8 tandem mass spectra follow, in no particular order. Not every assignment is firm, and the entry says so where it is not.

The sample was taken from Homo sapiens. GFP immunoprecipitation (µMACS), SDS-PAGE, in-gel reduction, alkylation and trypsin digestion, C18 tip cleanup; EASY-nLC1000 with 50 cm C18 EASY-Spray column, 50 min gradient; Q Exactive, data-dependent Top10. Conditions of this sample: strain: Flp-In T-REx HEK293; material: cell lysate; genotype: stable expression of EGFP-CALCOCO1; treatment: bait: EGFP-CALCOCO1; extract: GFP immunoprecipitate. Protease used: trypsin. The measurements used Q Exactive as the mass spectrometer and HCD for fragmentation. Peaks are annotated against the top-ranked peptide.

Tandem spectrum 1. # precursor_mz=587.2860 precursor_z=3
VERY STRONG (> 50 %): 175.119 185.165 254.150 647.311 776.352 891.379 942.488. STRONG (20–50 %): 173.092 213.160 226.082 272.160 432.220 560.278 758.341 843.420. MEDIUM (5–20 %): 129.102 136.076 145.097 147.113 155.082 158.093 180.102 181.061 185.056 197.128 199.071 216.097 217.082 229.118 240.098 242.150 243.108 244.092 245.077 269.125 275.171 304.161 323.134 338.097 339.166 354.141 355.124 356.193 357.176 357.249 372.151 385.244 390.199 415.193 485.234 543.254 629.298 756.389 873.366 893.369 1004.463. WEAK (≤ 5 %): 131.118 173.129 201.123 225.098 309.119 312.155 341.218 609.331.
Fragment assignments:
* 175.119 = y1 +R
* 304.161 = y2 +E
* 432.220 = y3 +Q
* 560.278 = y4 +Q
* 647.311 = y5 +S
* 776.352 = y6 +E
* 891.379 = y7 +D
* 1004.463 = y8 +L
* 173.092 = b2 +AT
* 272.160 = b3 +V
* 385.244 = b4 +L
* 756.389 = b7 +QN[Deamidated]Q
* 158.093 = y1-17
* 415.193 = y3-17
* 543.254 = y4-17
* 629.298 = y5-18
* 758.341 = y6-18
* 873.366 = y7-18
* 155.082 = b2-18
* 254.150 = b3-18
* 145.097 = a2
* 357.249 = a4
* 173.129 = int TV-28
* 185.165 = int VL-28
* 199.071 = int ES-18
* 201.123 = int TV
* 213.160 = int VL
* 216.097 = int SQ
* 217.082 = int ES
* 229.118 = int LD
* 242.150 = int LQ
* 244.092 = int QN[Deamidated]
* 245.077 = int DE
* 341.218 = int VLQ
* 357.176 = int LQN[Deamidated]
* 372.151 = int QN[Deamidated]Q
* 485.234 = int LQN[Deamidated]Q
Putative peptide: ATVLQN[Deamidated]QLDESQQER
How sure: 50%
Close rivals: ATVLQNQ[Deamidated]LDESQQER - 30%; ATVLQ[Deamidated]NQLDESQQER - 15%
The fragments leave the site open.

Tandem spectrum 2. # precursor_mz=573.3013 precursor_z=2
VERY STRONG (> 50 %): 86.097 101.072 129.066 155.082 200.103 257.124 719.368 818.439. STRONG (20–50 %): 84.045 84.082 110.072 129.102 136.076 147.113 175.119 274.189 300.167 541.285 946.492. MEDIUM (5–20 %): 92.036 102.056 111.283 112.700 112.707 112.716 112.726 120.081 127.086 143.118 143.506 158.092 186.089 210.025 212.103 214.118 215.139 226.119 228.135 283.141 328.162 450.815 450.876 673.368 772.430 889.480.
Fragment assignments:
* 175.119 = y1 +R
* 719.368 = y6
* 818.439 = y7 +V
* 889.480 = y8 +A
* 946.492 = y9 +G
* 129.066 = b2 +GA
* 200.103 = b3 +A
* 257.124 = b4 +G
* 328.162 = b5 +A
* 158.092 = y1-17
* 101.072 = a2
* 300.167 = a5
* 228.135 = int GAV
* 84.045 = Q-17 immonium
* 86.097 = L/I immonium
Putative peptide: GAAGAVTQS[Formyl]LSR
How sure: 35%
Close rivals: GAAGAVTQSLS[Formyl]R - 35%; GAAGAVT[Formyl]QSLSR - 20%
The fragments leave the site open.

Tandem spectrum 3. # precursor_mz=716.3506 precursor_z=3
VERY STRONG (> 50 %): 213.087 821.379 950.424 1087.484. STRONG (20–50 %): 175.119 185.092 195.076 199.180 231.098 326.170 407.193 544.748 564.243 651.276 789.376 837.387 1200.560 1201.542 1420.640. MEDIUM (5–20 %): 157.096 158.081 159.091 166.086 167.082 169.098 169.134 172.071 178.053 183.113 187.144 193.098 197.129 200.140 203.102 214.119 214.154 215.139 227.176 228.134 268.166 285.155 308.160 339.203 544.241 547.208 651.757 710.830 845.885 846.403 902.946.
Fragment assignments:
* 175.119 = y1 +R
* 564.243 = y4 +PM[Dioxidation]E
* 651.276 = y5 +S
* 821.379 = y7 +GL
* 950.424 = y8 +E
* 1087.484 = y9 +H
* 544.241 = y9^2
* 1200.560 = y10 +L
* 1420.640 = y12 +GY
* 710.830 = y12^2
* 845.885 = y15^2 +NGV
* 231.098 = b2 +ET
* 547.208 = y4-17
* 837.387 = y15-17^2
* 213.087 = b2-18
* 326.170 = b3-18
* 203.102 = a2
* 157.096 = int GV
* 167.082 = int SP-18
* 172.071 = int NG
* 185.092 = int SP
* 187.144 = int TL-28
* 197.129 = int TL-18
* 199.180 = int LL-28
* 200.140 = int LN-28
* 214.119 = int GVG
* 215.139 = int TL
* 227.176 = int LL
* 228.134 = int LN
* 285.155 = int LNG
Putative peptide: ETLLNGVGYLHEGLSPM[Dioxidation]ER
How sure: 85%
Close rivals: none
Matched intensity: 75%
Bonds covered: 10 of 18
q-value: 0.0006

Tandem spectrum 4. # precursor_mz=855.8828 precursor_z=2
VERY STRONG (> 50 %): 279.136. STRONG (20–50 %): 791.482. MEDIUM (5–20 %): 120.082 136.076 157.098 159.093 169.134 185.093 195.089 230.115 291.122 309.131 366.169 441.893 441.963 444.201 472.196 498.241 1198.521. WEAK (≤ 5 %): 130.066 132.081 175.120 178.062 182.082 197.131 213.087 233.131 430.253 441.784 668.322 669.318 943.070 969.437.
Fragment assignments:
* 182.082 = y1 +Y
* 279.136 = y2 +P
* 366.169 = y3 +S
* 195.089 = b2 +GH
* 309.131 = b3 +N
* 472.196 = b4 +Y
* 668.322 = b6 +PV
* 969.437 = b8 +WD
* 291.122 = b3-18
* 444.201 = a4
* 157.098 = int SP-28
* 169.134 = int PV-28
* 185.093 = int SP
* 197.131 = int PV
* 230.115 = int TQ
* 498.241 = int PVWD
* 120.082 = F immonium
* 136.076 = Y immonium
* 159.093 = W immonium
Putative peptide: GHNYPVWDTQFSPY
How sure: 99%
Close rivals: none
Matched intensity: 73%
Bonds covered: 8 of 13
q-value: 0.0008

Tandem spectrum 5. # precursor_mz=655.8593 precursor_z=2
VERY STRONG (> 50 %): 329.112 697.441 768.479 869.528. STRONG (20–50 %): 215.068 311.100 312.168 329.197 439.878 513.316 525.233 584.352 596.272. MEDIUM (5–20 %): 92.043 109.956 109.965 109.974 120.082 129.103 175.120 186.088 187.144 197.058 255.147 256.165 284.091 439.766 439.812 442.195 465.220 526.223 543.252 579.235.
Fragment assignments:
* 175.120 = y1 +R
* 329.197 = y3 +GP
* 513.316 = y5 +AI
* 584.352 = y6 +A
* 697.441 = y7 +L
* 768.479 = y8 +A
* 869.528 = y9 +T
* 215.068 = b2 +[Formyl]-DA
* 329.112 = b3 +N
* 442.195 = b4 +L
* 255.147 = y2-17
* 312.168 = y3-17
* 197.058 = b2-18
* 311.100 = b3-18
* 525.233 = b5-18
* 526.223 = b5-17
* 596.272 = b6-18
* 186.088 = int AN
* 256.165 = int ALA
Putative peptide: [Formyl]-DANLTALAAIGPR
How sure: 85%
Close rivals: none
Matched intensity: 80%
Bonds covered: 9 of 12
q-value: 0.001

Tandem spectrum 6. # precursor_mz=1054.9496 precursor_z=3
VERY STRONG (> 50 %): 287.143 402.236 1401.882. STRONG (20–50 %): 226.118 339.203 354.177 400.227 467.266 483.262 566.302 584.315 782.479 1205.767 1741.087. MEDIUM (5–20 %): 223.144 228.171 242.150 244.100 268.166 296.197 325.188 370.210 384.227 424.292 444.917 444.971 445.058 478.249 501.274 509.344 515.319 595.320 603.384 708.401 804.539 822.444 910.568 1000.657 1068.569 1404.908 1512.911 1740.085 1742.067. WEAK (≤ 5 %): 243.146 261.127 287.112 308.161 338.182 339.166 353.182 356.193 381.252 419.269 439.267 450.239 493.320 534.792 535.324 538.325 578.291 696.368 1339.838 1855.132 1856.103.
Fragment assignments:
* 402.236 = y4
* 515.319 = y5 +L
* 782.479 = y8 +PAV
* 910.568 = y9 +K
* 1205.767 = y12 +PVV
* 603.384 = y12^2
* 1401.882 = y14 +PV
* 1740.085 = y17 +PLQ
* 287.143 = b2 +[Acetyl]-IM
* 400.227 = b3 +L
* 501.274 = b4 +T
* 1068.569 = b9
* 384.227 = y4-18
* 1512.911 = y15-17
* 483.262 = b4-18
* 584.315 = b5-18
* 226.118 = int PQ
* 228.171 = int VK
* 242.150 = int QI
* 268.166 = int PAV
* 296.197 = int VPV
* 325.188 = int LNP
* 339.203 = int PLQ
* 354.177 = int PQQ
* 356.193 = int QLN
* 370.210 = int QQI
* 381.252 = int PAVL
* 424.292 = int PVVK
* 535.324 = int PLQPV
* 595.320 = int PQQIQ
* 708.401 = int PQQIQL
* 1741.087 = y17 13C
Putative peptide: [Acetyl]-IMLTTPQQIQLNPLQPVPVVKPAVLPGTK
How sure: 40%
Close rivals: none

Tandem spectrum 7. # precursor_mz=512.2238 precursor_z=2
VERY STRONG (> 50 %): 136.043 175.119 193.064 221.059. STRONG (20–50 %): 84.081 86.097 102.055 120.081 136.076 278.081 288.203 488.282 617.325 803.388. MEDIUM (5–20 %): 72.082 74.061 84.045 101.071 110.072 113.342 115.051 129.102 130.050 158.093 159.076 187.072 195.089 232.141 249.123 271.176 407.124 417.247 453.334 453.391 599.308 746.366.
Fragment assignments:
* 175.119 = y1 +R
* 288.203 = y2 +I
* 417.247 = y3 +E
* 488.282 = y4 +A
* 617.325 = y5 +E
* 746.366 = y6 +E
* 803.388 = y7 +G
* 221.059 = b2 +M[Dioxidation]G
* 278.081 = b3 +G
* 407.124 = b4 +E
* 158.093 = y1-17
* 271.176 = y2-17
* 599.308 = y5-18
* 136.043 = a1
* 193.064 = a2
* 115.051 = int GG
* 159.076 = int GE-28
* 187.072 = int GE
* 84.045 = E-18 immonium
* 86.097 = L/I immonium
* 102.055 = E immonium
Putative peptide: M[Dioxidation]GGEEAEIR
How sure: 90%
Close rivals: none
Matched intensity: 75%
Bonds covered: 7 of 8
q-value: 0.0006

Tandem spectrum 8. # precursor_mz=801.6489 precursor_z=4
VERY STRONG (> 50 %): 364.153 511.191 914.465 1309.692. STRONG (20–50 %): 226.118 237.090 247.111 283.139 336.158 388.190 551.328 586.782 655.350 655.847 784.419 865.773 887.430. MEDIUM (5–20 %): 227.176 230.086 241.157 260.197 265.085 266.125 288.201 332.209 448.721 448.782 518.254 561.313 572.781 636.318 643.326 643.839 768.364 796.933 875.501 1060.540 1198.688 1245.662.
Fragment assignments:
* 260.197 = y2 +LK
* 914.465 = y7
* 1309.692 = y11
* 655.350 = y11^2
* 265.085 = b2 +C[Trioxidation]I
* 364.153 = b3 +V
* 511.191 = b4 +M[Oxidation]
* 237.090 = a2
* 336.158 = a3
* 226.118 = int PQ
* 247.111 = int VM[Oxidation]
* 266.125 = int HQ
* 283.139 = int PGQ
* 768.364 = int PQHEYL
* 655.847 = y11^2 13C
Putative peptide: C[Trioxidation]IVM[Oxidation]VPQWGTHQTVHLPGQLPQHEYLK
How sure: 40%
Close rivals: none